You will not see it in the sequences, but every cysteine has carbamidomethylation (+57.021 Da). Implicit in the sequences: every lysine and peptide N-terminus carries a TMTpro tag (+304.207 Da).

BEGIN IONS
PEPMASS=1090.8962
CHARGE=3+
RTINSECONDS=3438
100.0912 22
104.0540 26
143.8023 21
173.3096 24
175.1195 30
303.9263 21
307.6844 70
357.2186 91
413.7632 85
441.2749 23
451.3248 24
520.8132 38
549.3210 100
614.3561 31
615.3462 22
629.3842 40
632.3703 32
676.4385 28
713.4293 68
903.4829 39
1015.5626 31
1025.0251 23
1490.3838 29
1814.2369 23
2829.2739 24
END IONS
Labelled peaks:
104.0540	imm. M
175.1195	y1
307.6844	b3 2+
357.2186	b4 2+
413.7632	b5 2+
520.8132	b7 2+
549.3210	b8 2+
614.3561	b3
629.3842	y5
713.4293	b4
1015.5626	y9
Match: HTAVLVDGMLYSGTMNNFLGSEPILMR
Confidence in the match: probable
Modifications: only the fixed ones
Chemical formula: C138[13C]7H233N35[15N]2O42S3
Mass error: +2.9 ppm
Bonds covered: 8 of 26
Source protein: Semaphorin-4A (Sema4a, Q62178)
Position in protein: 184-210
Precursor neutral mass: 3269.667 Da
Order taken from the database: H1-A3, V6-D7, M9-F18, L19-E22, P23-M26

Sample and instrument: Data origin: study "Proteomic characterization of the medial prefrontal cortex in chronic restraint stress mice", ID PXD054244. The sample is from Mus musculus. Recorded for this sample: material: medial prefrontal cortex. Protease used: trypsin. Note that the instrument was Orbitrap Fusion Lumos.